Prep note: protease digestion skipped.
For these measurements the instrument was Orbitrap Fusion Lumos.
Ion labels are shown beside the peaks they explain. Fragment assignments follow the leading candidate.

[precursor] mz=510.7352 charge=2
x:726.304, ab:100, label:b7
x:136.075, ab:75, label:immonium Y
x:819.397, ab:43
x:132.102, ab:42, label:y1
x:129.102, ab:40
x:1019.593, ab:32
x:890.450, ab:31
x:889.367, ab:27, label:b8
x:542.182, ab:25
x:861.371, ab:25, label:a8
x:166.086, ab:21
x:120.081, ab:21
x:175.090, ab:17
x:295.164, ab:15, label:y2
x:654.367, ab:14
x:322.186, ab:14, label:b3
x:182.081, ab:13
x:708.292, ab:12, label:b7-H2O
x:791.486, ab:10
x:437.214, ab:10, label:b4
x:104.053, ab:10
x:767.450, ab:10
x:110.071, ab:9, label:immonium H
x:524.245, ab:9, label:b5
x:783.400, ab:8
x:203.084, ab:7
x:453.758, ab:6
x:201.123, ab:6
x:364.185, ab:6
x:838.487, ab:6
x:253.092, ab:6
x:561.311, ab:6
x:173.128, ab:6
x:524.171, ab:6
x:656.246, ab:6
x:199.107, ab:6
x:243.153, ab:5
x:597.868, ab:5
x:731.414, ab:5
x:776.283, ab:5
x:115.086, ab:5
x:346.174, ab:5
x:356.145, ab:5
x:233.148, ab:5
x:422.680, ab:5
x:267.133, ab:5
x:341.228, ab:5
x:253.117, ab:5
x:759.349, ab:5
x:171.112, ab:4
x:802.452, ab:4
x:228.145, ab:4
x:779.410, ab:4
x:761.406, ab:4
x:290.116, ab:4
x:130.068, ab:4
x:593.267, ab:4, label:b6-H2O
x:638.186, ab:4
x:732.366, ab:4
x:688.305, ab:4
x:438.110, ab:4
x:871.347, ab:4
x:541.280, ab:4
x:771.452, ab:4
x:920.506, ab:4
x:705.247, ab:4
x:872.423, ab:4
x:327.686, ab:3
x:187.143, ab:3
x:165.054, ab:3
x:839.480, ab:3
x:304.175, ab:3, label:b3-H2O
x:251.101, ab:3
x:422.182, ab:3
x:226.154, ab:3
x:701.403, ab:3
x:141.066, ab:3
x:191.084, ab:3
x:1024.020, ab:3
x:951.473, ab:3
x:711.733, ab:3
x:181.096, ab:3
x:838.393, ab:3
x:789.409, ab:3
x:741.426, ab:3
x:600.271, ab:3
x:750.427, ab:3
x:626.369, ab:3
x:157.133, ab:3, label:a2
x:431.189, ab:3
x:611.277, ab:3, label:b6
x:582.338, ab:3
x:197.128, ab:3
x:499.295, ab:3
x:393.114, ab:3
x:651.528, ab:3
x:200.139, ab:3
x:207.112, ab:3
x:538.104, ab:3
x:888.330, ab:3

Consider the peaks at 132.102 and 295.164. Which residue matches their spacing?
gap=163.062; residue=tyrosine (Y); residue mass=163.063

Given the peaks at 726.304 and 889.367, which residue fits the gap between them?
Taking the difference yields 163.063, in agreement with tyrosine (Y), residue mass 163.063.

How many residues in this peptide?
9 amino acid residues.

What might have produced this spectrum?
ALHDSSDYL - very strong

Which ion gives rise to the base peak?
The peak at m/z 726.304 comes from b7, that is, the first 7 residues (ALHDSSD), charge 1+.

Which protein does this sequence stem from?
Ceramide synthase 2 (CERS2, Q96G23, Homo sapiens), residues 237 to 245.

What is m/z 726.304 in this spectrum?
m/z 726.304, ion b7, the first 7 residues (ALHDSSD), charge 1+.

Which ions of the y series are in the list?
y1 and y2.